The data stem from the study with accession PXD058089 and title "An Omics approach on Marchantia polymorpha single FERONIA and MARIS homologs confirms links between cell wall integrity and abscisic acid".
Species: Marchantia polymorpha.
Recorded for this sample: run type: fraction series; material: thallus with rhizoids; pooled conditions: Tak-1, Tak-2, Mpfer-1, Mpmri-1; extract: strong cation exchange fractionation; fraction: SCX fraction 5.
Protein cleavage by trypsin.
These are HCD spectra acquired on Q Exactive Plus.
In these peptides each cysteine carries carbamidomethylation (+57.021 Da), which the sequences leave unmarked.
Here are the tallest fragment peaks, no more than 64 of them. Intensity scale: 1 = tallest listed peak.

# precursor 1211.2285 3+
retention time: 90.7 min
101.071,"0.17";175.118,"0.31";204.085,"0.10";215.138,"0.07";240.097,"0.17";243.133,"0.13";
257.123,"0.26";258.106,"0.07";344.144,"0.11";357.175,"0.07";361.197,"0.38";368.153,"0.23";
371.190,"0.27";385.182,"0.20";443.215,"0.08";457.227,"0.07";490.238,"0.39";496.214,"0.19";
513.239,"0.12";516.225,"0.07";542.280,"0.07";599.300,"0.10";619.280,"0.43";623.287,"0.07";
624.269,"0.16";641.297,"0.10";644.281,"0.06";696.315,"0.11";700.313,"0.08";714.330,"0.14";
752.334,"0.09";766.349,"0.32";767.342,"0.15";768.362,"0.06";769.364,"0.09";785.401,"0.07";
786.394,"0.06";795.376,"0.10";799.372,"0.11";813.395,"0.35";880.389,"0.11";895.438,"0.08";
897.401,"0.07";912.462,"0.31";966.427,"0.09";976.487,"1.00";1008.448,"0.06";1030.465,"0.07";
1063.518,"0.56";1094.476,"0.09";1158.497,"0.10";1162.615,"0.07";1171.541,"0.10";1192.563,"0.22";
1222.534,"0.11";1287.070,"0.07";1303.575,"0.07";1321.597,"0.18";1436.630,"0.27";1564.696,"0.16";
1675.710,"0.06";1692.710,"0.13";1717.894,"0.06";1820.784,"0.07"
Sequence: LEQLDDVVMQQQQQQQQQDEESPLFEEWR
Confidence in the match: high
Calculated mass: 3630.6533 Da | Precursor mass error: +2.9 ppm | Backbone bonds with an ion: 18 of 28 | Stretches of unproven order: L1-E2, L4-D5, M9-Q15, P23-L24
What each peak is:
  101.071 imm. Q
  175.118 y1
  215.138 a2
  240.097 internal EQ-H2O
  243.133 b2
  257.123 internal QQ
  258.106 internal EQ
  344.144 internal LDD
  357.175 internal QLD
  361.197 y2
  371.190 b3
  385.182 internal QQQ
  490.238 y3
  513.239 internal QQQQ
  599.300 b5
  619.280 y4
  696.315 b6-H2O
  714.330 b6
  766.349 y5
  785.401 a7
  795.376 b7-H2O
  813.395 b7
  895.438 b8-NH3
  912.462 b8
  966.427 y15-NH3²⁺
  976.487 y7
  1063.518 y8
  1094.476 y17-NH3²⁺
  1158.497 y18-NH3²⁺
  1192.563 y9
  1222.534 y19-NH3²⁺
  1303.575 y10-H2O
  1321.597 y10
  1436.630 y11
  1564.696 y12
  1675.710 y13-NH3
  1820.784 y14